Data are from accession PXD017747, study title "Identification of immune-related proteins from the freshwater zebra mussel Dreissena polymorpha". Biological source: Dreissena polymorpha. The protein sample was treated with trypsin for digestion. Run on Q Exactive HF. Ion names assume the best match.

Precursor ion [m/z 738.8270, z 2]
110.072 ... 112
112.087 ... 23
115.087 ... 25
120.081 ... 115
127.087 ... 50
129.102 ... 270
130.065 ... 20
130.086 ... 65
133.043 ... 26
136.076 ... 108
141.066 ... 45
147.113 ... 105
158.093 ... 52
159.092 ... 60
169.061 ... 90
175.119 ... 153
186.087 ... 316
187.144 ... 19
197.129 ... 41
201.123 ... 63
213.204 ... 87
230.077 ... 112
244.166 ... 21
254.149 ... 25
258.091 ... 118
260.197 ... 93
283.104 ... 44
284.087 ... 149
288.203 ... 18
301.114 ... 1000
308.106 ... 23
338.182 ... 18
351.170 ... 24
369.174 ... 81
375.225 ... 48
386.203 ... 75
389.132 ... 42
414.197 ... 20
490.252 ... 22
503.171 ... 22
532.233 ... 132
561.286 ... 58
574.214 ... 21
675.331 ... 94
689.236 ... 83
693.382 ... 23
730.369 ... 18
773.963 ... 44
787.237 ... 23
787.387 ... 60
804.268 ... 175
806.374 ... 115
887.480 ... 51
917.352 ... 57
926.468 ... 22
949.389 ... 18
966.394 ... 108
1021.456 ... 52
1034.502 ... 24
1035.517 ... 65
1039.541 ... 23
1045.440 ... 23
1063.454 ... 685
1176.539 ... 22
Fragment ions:
129.10	y1-H2O
130.09	y1-NH3
133.04	immonium C(cam)
147.11	y1
158.09	a2
169.06	b2-NH3
186.09	b2
230.08	int(ND)
258.09	int(PC(cam))
260.20	y2
283.10	b3-H2O
284.09	b3-NH3
301.11	b3
375.23	y3
386.20	a4
389.13	int(PC(cam)M)
414.20	b4
490.25	y4
503.17	int(PC(cam)MN)
532.23	y9++
561.29	y5
574.21	int(PC(cam)MNA)
675.33	y6
689.24	int(PC(cam)MNAD)
806.37	y7
966.39	y8
1045.44	y9-H2O
1063.45	y9
1176.54	y10
Candidate: ANDLPC(cam)MNADDLK
Reliability: 0.99
Alternatives: none in contention
PTMs: carbamidomethylation on C6
Formula: C59H97N17O23S2
Calculated mass: 1475.6385 Da
Source protein: Ribosomal protein (DPMN_054621, A0A9D4CQ79)